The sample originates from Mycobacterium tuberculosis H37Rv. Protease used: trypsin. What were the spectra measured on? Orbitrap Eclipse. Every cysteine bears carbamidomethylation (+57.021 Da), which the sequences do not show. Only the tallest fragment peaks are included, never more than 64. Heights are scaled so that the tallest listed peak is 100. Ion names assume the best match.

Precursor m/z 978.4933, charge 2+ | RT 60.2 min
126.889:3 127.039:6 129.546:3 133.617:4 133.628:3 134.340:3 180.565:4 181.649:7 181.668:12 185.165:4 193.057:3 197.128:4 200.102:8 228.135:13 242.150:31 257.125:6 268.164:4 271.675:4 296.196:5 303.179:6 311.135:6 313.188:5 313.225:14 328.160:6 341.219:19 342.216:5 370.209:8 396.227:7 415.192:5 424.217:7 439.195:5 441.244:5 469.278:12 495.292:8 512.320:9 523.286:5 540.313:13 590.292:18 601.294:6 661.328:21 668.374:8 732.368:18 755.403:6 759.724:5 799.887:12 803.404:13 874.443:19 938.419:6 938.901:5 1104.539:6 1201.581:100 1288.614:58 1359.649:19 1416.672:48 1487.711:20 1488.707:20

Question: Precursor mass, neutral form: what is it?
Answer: It is 1954.972 Da, since (m/z − 1.00728) × 2 gives that value.

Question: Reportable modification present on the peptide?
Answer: No, none to report.

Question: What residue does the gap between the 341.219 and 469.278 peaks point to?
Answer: gap=128.059; residue=glutamine (Q); residue mass=128.059

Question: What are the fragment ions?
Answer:
303.179: y3 +AGR
590.292: y6 +GTE
661.328: y7 +A
732.368: y8 +A
803.404: y9 +A
874.443: y10 +A
1104.539: y12 +TE
1201.581: y13 +P
601.294: y13^2
1288.614: y14 +S
1359.649: y15 +A
1416.672: y16 +G
1487.711: y17 +A
242.150: b3 +AGL
341.219: b4 +V
469.278: b5 +Q
540.313: b6 +A
668.374: b8 +GA
755.403: b9 +S
415.192: y4-NH3
523.286: b6-NH3
313.225: a4
512.320: a6
200.102: internal QA
228.135: internal VQ
257.125: internal QAG
328.160: internal QAGA
1488.707: y17+i

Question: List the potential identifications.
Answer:
1. AGLVQAGASPTEAAAAGTEAGR - secure

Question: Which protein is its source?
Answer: Conserved protein (CPSA-related protein) (Rv3267, P96872), residues 145 to 166.

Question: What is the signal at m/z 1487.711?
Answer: Assignment for m/z 1487.711: y17, i.e. the last 17 residues (AGASPTEAAAAGTEAGR), charge 1+.

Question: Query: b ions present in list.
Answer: b3, b4, b5, b6, b8 and b9.